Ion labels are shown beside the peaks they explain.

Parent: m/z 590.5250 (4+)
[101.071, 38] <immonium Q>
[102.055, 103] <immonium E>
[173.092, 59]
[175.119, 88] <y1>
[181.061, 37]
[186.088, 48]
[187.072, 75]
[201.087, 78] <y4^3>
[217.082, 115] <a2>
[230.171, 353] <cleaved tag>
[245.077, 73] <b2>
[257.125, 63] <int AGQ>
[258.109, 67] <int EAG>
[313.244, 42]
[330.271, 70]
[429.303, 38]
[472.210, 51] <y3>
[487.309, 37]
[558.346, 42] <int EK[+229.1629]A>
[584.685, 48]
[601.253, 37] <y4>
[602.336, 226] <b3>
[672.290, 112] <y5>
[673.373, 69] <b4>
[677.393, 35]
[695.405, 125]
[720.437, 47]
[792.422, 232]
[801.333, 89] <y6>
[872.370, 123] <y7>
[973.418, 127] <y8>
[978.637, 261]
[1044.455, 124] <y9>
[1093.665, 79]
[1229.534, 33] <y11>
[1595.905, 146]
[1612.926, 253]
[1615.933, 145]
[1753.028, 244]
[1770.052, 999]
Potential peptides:
1. DEK[+229.1629]AEAGEAGQATAEAEC[+57.0215]HR, secure
Mods: a TMT 6/10/11-plex tag on K3 and carbamidomethylation on C18; Molecular formula: C91[13C]4H152N29[15N]O38S; Calculated mass: 2358.0709 Da; Mass error: -0.0 ppm; Cleavages seen: 12 of 19; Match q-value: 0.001; Measured neutral mass: 2358.071 Da; Order not fixed by the main ion series: D1-E2, E5-A9, G10-Q11, C18-H19

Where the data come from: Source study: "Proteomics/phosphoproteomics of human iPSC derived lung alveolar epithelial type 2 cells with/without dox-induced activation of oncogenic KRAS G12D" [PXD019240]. The sample was sourced from Homo sapiens. Sample details: strain: iPSC line with NKX2-1 GFP and SFTPC tdTomato reporters; material: iPSC-derived alveolar epithelial type 2 cells; genotype: doxycycline-inducible KRAS G12D in AAVS1; extract: whole proteome; tmt mix: doxycycline vs vehicle. Protein digestion was performed with trypsin. Data were collected on Q Exactive HF-X. Multiply charged fragments may be listed at their singly charged m/z, since the data were charge-deconvoluted.